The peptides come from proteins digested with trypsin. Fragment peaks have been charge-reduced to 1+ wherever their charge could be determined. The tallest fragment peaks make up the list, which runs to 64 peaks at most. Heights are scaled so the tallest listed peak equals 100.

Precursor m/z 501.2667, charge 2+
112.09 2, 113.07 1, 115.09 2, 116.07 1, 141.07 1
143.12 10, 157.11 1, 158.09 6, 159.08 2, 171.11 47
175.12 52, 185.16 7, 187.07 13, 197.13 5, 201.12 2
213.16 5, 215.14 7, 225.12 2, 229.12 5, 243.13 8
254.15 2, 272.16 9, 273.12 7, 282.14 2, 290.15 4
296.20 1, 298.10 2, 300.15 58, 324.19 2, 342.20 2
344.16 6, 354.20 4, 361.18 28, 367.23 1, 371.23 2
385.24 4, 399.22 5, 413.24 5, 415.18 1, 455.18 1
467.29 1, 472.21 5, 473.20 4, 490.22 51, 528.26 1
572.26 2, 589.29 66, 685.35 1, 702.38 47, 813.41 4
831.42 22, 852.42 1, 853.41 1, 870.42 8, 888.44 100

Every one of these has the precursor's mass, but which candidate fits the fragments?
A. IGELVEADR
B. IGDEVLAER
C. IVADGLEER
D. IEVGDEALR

A (IGELVEADR). Compare the matched b and y ions: 11 for A, 5 for B, 4 for C and 5 for D.

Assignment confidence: firm
Peak labels:
  175.12 y1
  290.15 y2
  361.18 y3
  490.22 y4
  589.29 y5
  702.38 y6
  831.42 y7
  888.44 y8
  171.11 b2
  300.15 b3
  413.24 b4
  157.11 y1-H2O
  158.09 y1-NH3
  273.12 y2-NH3
  344.16 y3-NH3
  472.21 y4-H2O
  473.20 y4-NH3
  572.26 y5-NH3
  685.35 y6-NH3
  813.41 y7-H2O
  870.42 y8-H2O
  282.14 b3-H2O
  143.12 a2
  272.16 a3
  385.24 a4
  159.08 int(GE-CO)
  185.16 int(LV-CO)
  187.07 int(GE)
  201.12 int(VE-CO)
  213.16 int(LV)
  215.14 int(EL-CO)
  225.12 int(EL-H2O)
  229.12 int(VE)
  243.13 int(EL)
  324.19 int(ELV-H2O)
  342.20 int(ELV)
  399.22 int(GELV)
  415.18 int(VEAD)
  112.09 immonium R-NH3